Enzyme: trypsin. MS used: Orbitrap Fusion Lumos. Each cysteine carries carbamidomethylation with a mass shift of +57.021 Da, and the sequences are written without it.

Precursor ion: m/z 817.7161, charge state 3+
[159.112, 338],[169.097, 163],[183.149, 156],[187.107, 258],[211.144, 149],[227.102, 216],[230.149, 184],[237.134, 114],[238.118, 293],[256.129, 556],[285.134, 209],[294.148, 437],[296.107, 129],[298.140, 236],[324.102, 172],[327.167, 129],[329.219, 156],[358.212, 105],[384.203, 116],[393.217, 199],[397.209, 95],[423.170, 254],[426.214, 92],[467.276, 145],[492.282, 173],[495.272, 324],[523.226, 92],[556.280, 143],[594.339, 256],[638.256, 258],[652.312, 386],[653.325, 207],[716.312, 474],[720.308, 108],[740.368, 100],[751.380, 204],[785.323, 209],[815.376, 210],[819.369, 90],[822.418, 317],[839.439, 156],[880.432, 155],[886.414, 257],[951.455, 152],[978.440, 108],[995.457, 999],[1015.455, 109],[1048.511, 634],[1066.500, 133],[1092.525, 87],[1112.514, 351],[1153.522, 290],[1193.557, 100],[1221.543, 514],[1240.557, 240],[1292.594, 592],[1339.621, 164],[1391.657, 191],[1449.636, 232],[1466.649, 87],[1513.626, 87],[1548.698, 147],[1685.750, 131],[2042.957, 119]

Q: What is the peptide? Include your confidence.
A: VSSAPIFHVNGDDPEAVCYVM(+15.99)K, 0.99

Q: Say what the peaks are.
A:
y2 294.148
y3 393.217
y4 556.280
y5 716.312
y6 815.376
y7 886.414
y8 1015.455
y9 1112.514
y13 1513.626
b2 187.107
b8 839.439
b13 1339.621
y2-CH4SO 230.149
y3-CH4SO 329.219
y4-CH4SO 492.282
y5-CH4SO 652.312
y6-CH4SO 751.380
y7-CH4SO 822.418
y8-CH4SO 951.455
y9-CH4SO 1048.511
y13-CH4SO 1449.636
y15-CH4SO 1685.750
y18-CH4SO 2042.957
b2-H2O 169.097
b3-H2O 256.129
b4-H2O 327.167
b15-NH3 1548.698
a2 159.112
int(PEA) 298.140
int(PIF) 358.212
int(FHV) 384.203
int(PEAV) 397.209
int(VCY) 423.170
int(PIFH) 495.272
int(PIFHV) 594.339

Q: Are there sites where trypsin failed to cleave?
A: No, none.

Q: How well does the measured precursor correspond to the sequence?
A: m/z calculated: 817.7155. Resulting error: +0.7 ppm.

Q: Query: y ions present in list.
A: y2, y3, y4, y5, y6, y7, y8, y9 and y13.